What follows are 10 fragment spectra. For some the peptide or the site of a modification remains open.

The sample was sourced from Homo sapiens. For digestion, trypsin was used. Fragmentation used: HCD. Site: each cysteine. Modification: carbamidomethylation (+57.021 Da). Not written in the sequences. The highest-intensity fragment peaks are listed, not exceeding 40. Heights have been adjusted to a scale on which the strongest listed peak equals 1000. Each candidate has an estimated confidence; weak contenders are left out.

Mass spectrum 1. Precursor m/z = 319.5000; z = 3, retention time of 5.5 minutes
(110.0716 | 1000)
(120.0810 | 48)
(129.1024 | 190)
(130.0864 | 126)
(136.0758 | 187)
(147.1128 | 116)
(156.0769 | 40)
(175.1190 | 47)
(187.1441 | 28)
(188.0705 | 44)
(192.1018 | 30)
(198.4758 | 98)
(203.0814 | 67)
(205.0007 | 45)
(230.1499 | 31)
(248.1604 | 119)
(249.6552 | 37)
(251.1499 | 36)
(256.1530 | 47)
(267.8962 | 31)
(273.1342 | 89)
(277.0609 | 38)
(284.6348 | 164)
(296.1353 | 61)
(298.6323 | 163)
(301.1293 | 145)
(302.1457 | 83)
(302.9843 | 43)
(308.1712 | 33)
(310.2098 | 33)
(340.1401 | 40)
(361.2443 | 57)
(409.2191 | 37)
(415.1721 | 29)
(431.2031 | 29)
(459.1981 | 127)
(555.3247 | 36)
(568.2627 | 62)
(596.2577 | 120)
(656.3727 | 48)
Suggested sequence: HYTGHLTK
Posterior probability: 90%
PTMs: none
Bond coverage: 6 of 7
Order not shown by the fragments: H1-Y2
Fragment ions: imm(H) 110.0716 | y1-H2O 129.1024 | y1-NH3 130.0864 | imm(Y) 136.0758 | y1 147.1128 | y2-H2O 230.1499 | y2 248.1604 | y4(2+) 249.6552 | int. HL 251.1499 | a2 273.1342 | int. TGH 296.1353 | b5(2+) 298.6323 | b2 301.1293 | int. GHL 308.1712 | y3 361.2443 | int. TGHL 409.2191 | a4 431.2031 | b4 459.1981 | y5 555.3247 | a5 568.2627 | b5 596.2577 | y6 656.3727

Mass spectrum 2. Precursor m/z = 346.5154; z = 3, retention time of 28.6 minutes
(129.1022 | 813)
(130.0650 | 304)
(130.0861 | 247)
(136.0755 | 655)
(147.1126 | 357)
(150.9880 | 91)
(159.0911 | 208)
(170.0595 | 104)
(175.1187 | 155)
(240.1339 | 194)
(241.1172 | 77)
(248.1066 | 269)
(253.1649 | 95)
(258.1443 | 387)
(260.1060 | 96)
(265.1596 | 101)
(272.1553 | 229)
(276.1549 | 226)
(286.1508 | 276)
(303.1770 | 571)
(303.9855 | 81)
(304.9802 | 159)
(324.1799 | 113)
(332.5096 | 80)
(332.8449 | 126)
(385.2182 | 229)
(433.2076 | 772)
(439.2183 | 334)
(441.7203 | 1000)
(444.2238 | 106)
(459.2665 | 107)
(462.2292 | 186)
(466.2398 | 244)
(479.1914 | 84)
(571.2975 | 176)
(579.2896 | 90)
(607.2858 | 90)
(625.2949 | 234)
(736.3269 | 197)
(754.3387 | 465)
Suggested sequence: (ac)-IKEWYEK
Posterior probability: 99%
PTMs: acetylation on the N-terminus
Bond coverage: 6 of 6
Order not shown by the fragments: none
Fragment ions: y1-H2O 129.1022 | y1-NH3 130.0861 | imm(Y) 136.0755 | y1 147.1126 | imm(W) 159.0911 | y2-H2O 258.1443 | y2 276.1549 | y6-NH3(2+) 433.2076 | y3 439.2183 | y6(2+) 441.7203 | int. KEW 444.2238 | int. EWY 479.1914 | y4-H2O 607.2858 | y4 625.2949 | y5-H2O 736.3269 | y5 754.3387

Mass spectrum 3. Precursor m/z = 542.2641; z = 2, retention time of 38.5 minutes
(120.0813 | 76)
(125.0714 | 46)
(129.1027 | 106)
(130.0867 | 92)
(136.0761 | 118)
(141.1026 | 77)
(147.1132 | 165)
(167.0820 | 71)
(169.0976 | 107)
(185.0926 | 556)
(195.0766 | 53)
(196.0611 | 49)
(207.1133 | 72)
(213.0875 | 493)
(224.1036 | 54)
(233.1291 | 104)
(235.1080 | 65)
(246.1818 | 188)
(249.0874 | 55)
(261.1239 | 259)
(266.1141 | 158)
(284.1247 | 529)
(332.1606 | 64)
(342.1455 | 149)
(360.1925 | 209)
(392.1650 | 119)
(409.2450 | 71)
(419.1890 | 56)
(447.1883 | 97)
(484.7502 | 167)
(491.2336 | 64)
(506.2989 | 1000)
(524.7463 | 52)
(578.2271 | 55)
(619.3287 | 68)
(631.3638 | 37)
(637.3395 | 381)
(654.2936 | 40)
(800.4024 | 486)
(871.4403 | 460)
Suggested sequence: DPAYMPYVK
Posterior probability: 99%
PTMs: none
Bond coverage: 8 of 8
Order not shown by the fragments: none
Fragment ions: y1-H2O 129.1027 | y1-NH3 130.0867 | imm(Y) 136.0761 | int. PA-CO 141.1026 | y1 147.1132 | int. PA 169.0976 | a2 185.0926 | b2-H2O 195.0766 | int. AY-CO 207.1133 | b2 213.0875 | int. PY-CO 233.1291 | int. AY 235.1080 | y2 246.1818 | int. PY 261.1239 | b3-H2O 266.1141 | b3 284.1247 | int. PAY 332.1606 | int. PYV 360.1925 | int. YMP 392.1650 | y3 409.2450 | b4 447.1883 | y8(2+) 484.7502 | int. MPYV 491.2336 | y4 506.2989 | b5 578.2271 | y5 637.3395 | y6 800.4024 | y7 871.4403

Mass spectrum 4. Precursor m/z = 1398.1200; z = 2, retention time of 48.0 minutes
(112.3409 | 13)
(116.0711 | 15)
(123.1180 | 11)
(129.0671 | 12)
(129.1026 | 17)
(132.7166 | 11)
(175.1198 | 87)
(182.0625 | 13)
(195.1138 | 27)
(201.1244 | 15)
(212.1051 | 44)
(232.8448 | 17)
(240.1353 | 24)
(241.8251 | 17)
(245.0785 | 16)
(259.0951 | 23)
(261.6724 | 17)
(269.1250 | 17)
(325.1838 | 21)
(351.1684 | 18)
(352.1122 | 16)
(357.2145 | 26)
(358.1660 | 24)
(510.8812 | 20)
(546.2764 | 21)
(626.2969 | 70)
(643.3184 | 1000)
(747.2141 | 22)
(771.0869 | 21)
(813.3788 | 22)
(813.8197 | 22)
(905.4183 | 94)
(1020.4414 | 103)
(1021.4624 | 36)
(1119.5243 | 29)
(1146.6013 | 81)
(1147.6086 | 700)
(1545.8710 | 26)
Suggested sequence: KEVEETDEMDQVELVDFDPNQER isolated at M+1
Posterior probability: 45%
Lower-ranked matches: KEVEETDEMDQ(deam)VELVDFDPNQER, probability 45%
Deamidation and a 13C precursor both add about 1 Da.
Fragment ions for the leading candidate: y1 175.1198 | int. PN 212.1051 | b2-H2O 240.1353 | int. DE 245.0785 | int. EE 259.0951 | b3 357.2145 | y5-NH3 626.2969 | y5 643.3184 | y7 905.4183 | y8 1020.4414

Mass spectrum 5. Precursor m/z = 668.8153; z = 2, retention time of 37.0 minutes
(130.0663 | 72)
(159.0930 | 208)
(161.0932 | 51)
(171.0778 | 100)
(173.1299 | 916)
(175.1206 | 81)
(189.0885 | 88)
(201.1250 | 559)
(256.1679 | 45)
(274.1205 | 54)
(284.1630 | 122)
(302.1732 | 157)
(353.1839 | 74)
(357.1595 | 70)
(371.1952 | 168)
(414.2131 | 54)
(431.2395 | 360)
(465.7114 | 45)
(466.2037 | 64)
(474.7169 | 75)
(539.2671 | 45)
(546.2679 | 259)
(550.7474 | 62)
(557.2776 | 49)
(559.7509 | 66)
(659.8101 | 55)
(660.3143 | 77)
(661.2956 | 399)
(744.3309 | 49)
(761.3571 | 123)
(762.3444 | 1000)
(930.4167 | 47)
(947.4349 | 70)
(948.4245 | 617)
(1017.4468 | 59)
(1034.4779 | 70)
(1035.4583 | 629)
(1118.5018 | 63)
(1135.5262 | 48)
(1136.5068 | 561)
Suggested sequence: SLTSWTN(deam)DQGAR
Posterior probability: 99%
PTMs: deamidation on N7
Bond coverage: 8 of 11
Order not shown by the fragments: S1-L2, Q9-A11
Fragment ions: imm(W) 159.0930 | int. TS-CO 161.0932 | int. TS-H2O 171.0778 | a2 173.1299 | y1 175.1206 | int. TS 189.0885 | b2 201.1250 | int. SW 274.1205 | b3-H2O 284.1630 | b3 302.1732 | b4-H2O 371.1952 | y4-NH3 414.2131 | y4 431.2395 | y8-H2O(2+) 465.7114 | y8-NH3(2+) 466.2037 | y8(2+) 474.7169 | y5 546.2679 | b5-H2O 557.2776 | y10-H2O(2+) 559.7509 | precursor-H2O(2+) 659.8101 | precursor-H2O(2+) iso1 660.3143 | y6 661.2956 | y7-H2O 744.3309 | y7 762.3444 | y8-H2O 930.4167 | y8 948.4245 | y9-H2O 1017.4468 | y9 1035.4583 | y10-H2O 1118.5018 | y10 1136.5068

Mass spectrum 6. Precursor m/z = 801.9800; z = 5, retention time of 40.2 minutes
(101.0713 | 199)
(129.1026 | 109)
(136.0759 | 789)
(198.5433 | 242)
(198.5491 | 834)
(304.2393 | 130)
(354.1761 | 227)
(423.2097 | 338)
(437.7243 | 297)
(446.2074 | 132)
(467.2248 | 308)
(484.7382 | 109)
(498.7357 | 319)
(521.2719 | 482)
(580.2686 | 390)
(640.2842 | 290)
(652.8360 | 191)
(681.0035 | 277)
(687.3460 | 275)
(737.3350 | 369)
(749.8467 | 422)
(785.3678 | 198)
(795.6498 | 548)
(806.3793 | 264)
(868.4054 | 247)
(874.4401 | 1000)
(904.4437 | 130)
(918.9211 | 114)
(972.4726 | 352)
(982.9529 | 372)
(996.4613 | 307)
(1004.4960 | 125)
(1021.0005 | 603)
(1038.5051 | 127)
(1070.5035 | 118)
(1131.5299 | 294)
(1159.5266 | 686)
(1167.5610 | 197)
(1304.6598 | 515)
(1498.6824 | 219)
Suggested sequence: RHEPYGQQYPGQGPPSGQPPYGGHQPGLYPQQPNYK isolated at M+1
Posterior probability: 85%
PTMs: none
Bond coverage: 11 of 35
Order not shown by the fragments: R1-E3, P4-Q7, P10-G13, P14-G17, P20-Q25, P26-Y29, P30-Q32, P33-K36
Fragment ions: imm(Q) 101.0713 | y1-H2O 129.1026 | imm(Y) 136.0759 | int. PQQ 354.1761 | b3 423.2097 | y7(2+) 437.7243 | int. PPSGQ 467.2248 | b8(2+) 498.7357 | y4 521.2719 | b9(2+) 580.2686 | int. PYGGHQ 640.2842 | y11(2+) 652.8360 | y18(3+) 681.0035 | b13(2+) 749.8467 | b7 868.4054 | y7 874.4401 | b17(2+) 918.9211 | y17(2+) 972.4726 | b18(2+) 982.9529 | b8 996.4613 | y18(2+) 1021.0005 | a9 1131.5299 | b9 1159.5266 | y11 1304.6598 | b13 1498.6824

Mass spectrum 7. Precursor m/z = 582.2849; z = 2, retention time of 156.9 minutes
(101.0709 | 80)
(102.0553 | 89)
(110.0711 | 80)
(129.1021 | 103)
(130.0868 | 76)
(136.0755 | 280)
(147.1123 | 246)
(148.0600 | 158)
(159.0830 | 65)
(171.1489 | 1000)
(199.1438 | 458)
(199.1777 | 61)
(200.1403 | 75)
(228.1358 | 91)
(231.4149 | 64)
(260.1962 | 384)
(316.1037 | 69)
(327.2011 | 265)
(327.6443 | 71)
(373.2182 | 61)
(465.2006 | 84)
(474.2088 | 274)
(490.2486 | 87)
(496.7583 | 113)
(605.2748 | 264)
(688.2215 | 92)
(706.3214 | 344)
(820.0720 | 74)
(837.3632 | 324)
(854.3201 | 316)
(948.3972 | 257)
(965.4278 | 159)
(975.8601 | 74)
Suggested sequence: VVQMTN(deam)DDIK
Posterior probability: 99%
PTMs: deamidation on N6
Bond coverage: 7 of 9
Order not shown by the fragments: none
Fragment ions: imm(Q) 101.0709 | y1-H2O 129.1021 | y1-NH3 130.0868 | y1 147.1123 | a2 171.1489 | b2 199.1438 | int. VQ-CO 200.1403 | int. VQ 228.1358 | y2 260.1962 | b3 327.2011 | y8-H2O(2+) 474.2088 | y4 490.2486 | y5 605.2748 | y6 706.3214 | y7 837.3632 | y8-NH3 948.3972 | y8 965.4278

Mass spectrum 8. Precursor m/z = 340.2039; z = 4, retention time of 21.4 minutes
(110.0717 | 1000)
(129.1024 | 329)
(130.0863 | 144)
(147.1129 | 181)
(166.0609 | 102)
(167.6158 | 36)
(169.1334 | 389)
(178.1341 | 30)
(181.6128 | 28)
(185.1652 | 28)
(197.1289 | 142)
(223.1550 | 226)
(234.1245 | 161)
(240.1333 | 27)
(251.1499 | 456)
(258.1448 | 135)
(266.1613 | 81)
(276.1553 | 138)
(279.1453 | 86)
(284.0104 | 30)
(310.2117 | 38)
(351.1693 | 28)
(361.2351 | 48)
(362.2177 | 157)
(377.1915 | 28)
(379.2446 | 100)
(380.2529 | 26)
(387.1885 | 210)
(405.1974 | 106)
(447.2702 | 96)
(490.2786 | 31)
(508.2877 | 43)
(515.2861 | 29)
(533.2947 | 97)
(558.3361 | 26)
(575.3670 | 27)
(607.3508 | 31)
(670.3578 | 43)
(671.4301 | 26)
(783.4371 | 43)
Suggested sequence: KLHPVLHKEEK
Posterior probability: 99%
PTMs: none
Bond coverage: 7 of 10
Order not shown by the fragments: K1-H3, P4-V5
Fragment ions: imm(H) 110.0717 | y1-H2O 129.1024 | y1-NH3 130.0863 | y1 147.1129 | int. PV-CO 169.1334 | b3-NH3(2+) 181.6128 | int. PV 197.1289 | int. LH-CO 223.1550 | int. LH 251.1499 | y2-H2O 258.1448 | int. HK 266.1613 | y2 276.1553 | int. PVL 310.2117 | b3-H2O 361.2351 | b3-NH3 362.2177 | b3 379.2446 | y3-H2O 387.1885 | y3 405.1974 | int. LHPV 447.2702 | y8(2+) 490.2786 | int. LHKE 508.2877 | y4-H2O 515.2861 | y4 533.2947 | b5-NH3 558.3361 | b5 575.3670 | y5 670.3578 | b6-NH3 671.4301 | y6 783.4371

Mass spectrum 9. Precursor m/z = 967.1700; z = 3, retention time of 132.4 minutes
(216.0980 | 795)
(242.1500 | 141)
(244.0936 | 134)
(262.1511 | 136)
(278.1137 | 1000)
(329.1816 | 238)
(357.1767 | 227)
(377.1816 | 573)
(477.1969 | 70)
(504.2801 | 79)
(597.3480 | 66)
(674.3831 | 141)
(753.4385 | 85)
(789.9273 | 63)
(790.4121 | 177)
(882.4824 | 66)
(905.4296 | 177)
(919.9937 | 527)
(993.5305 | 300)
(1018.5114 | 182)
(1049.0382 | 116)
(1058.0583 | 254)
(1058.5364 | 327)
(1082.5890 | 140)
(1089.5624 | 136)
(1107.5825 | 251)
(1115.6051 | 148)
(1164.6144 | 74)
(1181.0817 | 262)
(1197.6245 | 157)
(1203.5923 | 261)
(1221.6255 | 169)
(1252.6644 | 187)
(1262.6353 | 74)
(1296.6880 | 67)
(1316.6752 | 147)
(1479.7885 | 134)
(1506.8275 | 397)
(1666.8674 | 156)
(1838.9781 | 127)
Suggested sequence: SQLQDLVEFPYVNLHNEVVGIIESR isolated at M+1
Posterior probability: 80%
Lower-ranked matches: SQLQ(deam)DLVEFPYVNLHNEVVGIIESR, probability 10%
Fragment ions for the leading candidate: b2 216.0980 | int. QL 242.1500 | int. QD 244.0936 | y2 262.1511 | b3 329.1816 | int. LQD 357.1767 | int. YVN 377.1816 | y4 504.2801 | y6 674.3831 | y14(2+) 789.9273 | y16(2+) 919.9937 | y17(2+) 993.5305 | y18-H2O(2+) 1049.0382 | y18(2+) 1058.0583 | y19(2+) 1107.5825 | y10 1115.6051 | y21(2+) 1221.6255 | y11 1252.6644 | y13 1479.7885 | y16 1838.9781

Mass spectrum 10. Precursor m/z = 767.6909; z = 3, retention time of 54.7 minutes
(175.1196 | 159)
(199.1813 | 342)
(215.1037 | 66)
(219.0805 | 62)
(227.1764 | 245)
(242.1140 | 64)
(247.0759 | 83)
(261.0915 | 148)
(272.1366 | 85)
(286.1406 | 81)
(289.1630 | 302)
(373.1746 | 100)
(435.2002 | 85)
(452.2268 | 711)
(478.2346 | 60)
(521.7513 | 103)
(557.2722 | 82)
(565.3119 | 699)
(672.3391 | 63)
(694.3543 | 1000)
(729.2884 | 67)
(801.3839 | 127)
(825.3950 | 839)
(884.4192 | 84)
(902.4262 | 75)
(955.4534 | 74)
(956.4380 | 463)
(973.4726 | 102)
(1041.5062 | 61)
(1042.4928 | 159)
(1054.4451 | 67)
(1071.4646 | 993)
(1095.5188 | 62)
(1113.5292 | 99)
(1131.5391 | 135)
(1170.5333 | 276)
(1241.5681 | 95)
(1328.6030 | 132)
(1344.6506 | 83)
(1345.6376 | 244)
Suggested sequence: LLSN(deam)GWETASAVDMMELYNR
Posterior probability: 99%
PTMs: deamidation on N4
Bond coverage: 15 of 19
Order not shown by the fragments: S3-W6
Fragment ions: y1 175.1196 | a2 199.1813 | int. VD 215.1037 | int. DM-CO 219.0805 | b2 227.1764 | int. DM 247.0759 | int. ME 261.0915 | y2-NH3 272.1366 | int. AVD 286.1406 | y2 289.1630 | int. LSN(deam)G 373.1746 | y3-NH3 435.2002 | y3 452.2268 | y4 565.3119 | b6 672.3391 | y5 694.3543 | b7 801.3839 | y6 825.3950 | b8-H2O 884.4192 | b8 902.4262 | b9-H2O 955.4534 | y7 956.4380 | b9 973.4726 | b10-H2O 1042.4928 | y8-NH3 1054.4451 | y8 1071.4646 | b11-H2O 1113.5292 | b11 1131.5391 | y9 1170.5333 | y10 1241.5681 | y11 1328.6030 | b13 1345.6376